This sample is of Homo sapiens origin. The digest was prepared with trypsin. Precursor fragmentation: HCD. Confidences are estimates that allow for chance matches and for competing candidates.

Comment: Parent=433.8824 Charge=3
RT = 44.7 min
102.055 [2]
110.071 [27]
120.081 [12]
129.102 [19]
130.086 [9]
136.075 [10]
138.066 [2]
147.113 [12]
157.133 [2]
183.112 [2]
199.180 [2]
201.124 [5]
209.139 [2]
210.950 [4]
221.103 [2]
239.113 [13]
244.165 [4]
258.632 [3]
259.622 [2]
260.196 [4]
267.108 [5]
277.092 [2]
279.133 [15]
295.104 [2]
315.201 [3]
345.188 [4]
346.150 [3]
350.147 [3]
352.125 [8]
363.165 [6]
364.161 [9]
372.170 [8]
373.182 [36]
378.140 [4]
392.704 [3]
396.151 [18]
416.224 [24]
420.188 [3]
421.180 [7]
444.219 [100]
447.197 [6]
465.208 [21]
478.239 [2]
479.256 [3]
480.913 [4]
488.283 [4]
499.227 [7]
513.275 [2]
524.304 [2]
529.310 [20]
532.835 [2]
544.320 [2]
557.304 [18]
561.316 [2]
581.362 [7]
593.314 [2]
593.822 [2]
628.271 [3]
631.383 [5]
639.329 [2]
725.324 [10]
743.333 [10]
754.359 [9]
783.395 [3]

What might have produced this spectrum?
RSEALPEHTPY
Probability correct: 0.99
Competing matches: -

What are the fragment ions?
mz,ion
102.055,immonium E
110.071,immonium H
136.075,immonium Y
221.103,internal HT-H2O
239.113,internal HT
267.108,internal EH
279.133,y2
345.188,a3
346.150,internal PEH-H2O
363.165,y6-H2O 2+
364.161,internal PEH
372.170,y6 2+
373.182,b3
416.224,a4
444.219,b4
465.208,internal PEHT
499.227,y4-H2O
529.310,a5
557.304,b5
628.271,y5-H2O
725.324,y6-H2O
743.333,y6
783.395,b7